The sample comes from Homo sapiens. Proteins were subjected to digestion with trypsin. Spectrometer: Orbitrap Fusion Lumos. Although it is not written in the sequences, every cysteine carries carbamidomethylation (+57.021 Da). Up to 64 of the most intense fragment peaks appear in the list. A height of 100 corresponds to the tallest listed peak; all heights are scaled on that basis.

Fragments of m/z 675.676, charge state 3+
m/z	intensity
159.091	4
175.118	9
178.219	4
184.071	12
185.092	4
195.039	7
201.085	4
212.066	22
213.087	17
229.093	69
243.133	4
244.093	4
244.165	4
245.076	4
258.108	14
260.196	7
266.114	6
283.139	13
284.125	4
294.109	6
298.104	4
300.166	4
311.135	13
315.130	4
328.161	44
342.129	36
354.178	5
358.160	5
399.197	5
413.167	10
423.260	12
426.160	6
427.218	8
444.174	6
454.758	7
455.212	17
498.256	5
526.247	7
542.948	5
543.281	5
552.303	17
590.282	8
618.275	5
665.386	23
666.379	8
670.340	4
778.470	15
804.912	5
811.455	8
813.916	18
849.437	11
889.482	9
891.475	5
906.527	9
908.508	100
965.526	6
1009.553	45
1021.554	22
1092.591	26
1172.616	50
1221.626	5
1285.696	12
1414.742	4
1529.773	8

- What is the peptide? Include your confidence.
  NNVAPDELYTPHSWLLR (confidence 99%)

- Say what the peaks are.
  908.508: y7
229.093: b2
1172.616: y9
1009.553: y8
328.161: b3
342.129: int(PDE)
212.066: b2-NH3
813.916: y13++
213.087: int(PD)
455.212: int(PDEL)
311.135: b3-NH3
1285.696: y10
849.437: y14++
413.167: int(APDE)
175.118: y1
811.455: y6
1529.773: y12
454.758: y7++
399.197: b4
618.275: int(PDELY)
891.475: y7-NH3
804.912: y13-H2O++
358.160: int(DEL)
284.125: int(APD)
185.092: int(PD-CO)
300.166: a3
1414.742: y11
245.076: int(DE)
243.133: int(EL)
159.091: Imm-W
Probable second peptide in the scan: GAEADQIIEYLK, charge 2, m/z 675.35; its peaks: b3 258.108, y2 260.196, y3 423.260, b5 444.174, y4 552.303, y5 665.386, y6 778.470, y7 906.527, y8 1021.554, y9 1092.591, y10 1221.626